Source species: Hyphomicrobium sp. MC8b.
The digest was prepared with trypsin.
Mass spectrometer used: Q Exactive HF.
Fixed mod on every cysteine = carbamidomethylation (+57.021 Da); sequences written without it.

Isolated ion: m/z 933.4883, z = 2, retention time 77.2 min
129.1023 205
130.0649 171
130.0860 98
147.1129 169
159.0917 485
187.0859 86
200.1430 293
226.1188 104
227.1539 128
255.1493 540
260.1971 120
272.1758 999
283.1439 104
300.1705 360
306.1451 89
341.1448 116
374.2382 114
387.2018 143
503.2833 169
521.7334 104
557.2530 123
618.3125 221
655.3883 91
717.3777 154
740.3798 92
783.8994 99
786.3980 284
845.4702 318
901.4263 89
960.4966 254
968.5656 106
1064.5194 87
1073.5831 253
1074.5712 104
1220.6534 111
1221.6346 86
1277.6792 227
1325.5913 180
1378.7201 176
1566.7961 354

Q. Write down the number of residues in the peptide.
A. Residues: 16.

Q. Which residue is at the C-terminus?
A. K (lysine).

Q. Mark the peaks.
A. y1-H2O 129.10 | y1-NH3 130.09 | y1 147.11 | imm. W 159.09 | y2 260.20 | a2 272.18 | b2 300.17 | int(TGF) 306.15 | y3 374.24 | b3 387.20 | y4 503.28 | y5 618.31 | y6 717.38 | y13++ 740.38 | y14++ 783.90 | y7 845.47 | y8 960.50 | y9 1073.58 | y10 1220.65 | y11 1277.68 | y12 1378.72 | y14 1566.80

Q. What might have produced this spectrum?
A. WLSTTGFLDKVDENLK
Conf.: very strong, 99%
Lower-ranked matches: none close

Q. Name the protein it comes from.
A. Isocitrate dehydrogenase [NADP] (HYPDE_33618, N0BCY6, Hyphomicrobium denitrificans), residues 384 to 399.

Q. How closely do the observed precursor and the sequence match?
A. The expected m/z is 933.4858, making the error +2.7 ppm.

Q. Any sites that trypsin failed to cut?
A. 1, after K10.